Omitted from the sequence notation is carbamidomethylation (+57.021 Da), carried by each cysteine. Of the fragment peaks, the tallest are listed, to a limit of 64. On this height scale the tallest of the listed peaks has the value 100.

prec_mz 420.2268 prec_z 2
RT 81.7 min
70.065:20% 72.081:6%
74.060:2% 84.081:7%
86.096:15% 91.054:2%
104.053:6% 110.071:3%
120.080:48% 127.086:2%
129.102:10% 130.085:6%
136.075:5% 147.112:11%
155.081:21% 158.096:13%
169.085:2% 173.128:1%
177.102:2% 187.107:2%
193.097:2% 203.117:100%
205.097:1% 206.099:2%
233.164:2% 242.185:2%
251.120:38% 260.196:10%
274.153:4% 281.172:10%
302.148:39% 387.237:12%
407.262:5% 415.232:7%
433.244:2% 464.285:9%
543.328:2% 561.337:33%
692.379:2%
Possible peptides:
1. FMPGFLK, 99%
Modifications: none | Chemical formula: C42H62N8O8S | Calculated monoisotopic mass: 838.4411 Da | Precursor error: -2.5 ppm | Explained intensity: 65% | Cleavages seen: 6 of 6 | From protein: Inorganic pyrophosphatase (MEDL_43869, A0A8S3TC42) | Location: 195-201 | Neutral mass: 838.439 Da | Stretches of unproven order: none
Peaks accounted for: 147.112 is y1+, 260.196 is y2+, 407.262 is y3+, 464.285 is y4+, 561.337 is y5+, 281.172 is y5++, 692.379 is y6+, 129.102 is y1-H2O+, 130.085 is y1-NH3+, 242.185 is y2-H2O+, 251.120 is a2+, 127.086 is internal PG-CO, 155.081 is internal PG, 177.102 is internal GF-CO, 205.097 is internal GF, 302.148 is internal PGF, 415.232 is internal PGFL, 70.065 is imm P, 84.081 is imm K-NH3, 86.096 is imm L/I, 104.053 is imm M, 120.080 is imm F

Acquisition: Sample source (organism): Mytilus edulis. Conditions of this sample: material: digestive gland mitochondria; extract: phosphoprotein enrichment; treatment: hypoxia-reoxygenation (10 min anoxia, 15 min reoxygenation). The protein sample was treated with trypsin for digestion. The experiment used Q Exactive as its mass spectrometer.